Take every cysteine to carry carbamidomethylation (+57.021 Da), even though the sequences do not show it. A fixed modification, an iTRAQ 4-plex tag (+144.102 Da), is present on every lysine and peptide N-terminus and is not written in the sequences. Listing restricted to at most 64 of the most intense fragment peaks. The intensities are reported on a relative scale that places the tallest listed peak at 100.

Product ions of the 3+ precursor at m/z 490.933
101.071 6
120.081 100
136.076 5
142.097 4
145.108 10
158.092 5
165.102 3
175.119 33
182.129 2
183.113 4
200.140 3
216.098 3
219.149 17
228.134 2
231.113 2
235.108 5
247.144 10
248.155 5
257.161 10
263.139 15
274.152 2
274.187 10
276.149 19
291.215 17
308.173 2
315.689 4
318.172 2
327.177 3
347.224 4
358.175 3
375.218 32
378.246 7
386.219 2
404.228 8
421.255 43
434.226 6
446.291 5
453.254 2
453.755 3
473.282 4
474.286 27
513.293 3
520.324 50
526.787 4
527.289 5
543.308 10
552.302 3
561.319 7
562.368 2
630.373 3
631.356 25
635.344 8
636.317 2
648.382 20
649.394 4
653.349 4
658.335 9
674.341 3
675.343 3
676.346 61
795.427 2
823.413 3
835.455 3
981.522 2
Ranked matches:
1. MVVSDFQVFVR [99%]
Mods: only the fixed ones; Explained intensity: 78%; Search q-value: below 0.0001; Protein match: Monoglyceride lipase (Mgll, O35678); Observed mass: 1469.777 Da
Fragment annotation: imm(Q) (101.071) | imm(F) (120.081) | cleaved tag (145.108) | y1-NH3 (158.092) | y1 (175.119) | int. QV-CO (200.140) | int. VF-CO (219.149) | int. QV (228.134) | int. VF (247.144) | a1 (248.155) | y2-NH3 (257.161) | y2 (274.187) | b1 (276.149) | a2 (347.224) | b2 (375.218) | y3-NH3 (404.228) | y3 (421.255) | a3 (446.291) | b3 (474.286) | y4 (520.324) | b4-H2O (543.308) | b4 (561.319) | y5-NH3 (631.356) | y5 (648.382) | b5-H2O (658.335) | b5 (676.346) | b6 (823.413)

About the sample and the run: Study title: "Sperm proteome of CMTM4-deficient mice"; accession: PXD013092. Sample: Mus musculus. Sample details: material: sperm; itraq mix: Cmtm4 knockout and wild type. The peptides result from digestion with trypsin. MS used: Q Exactive.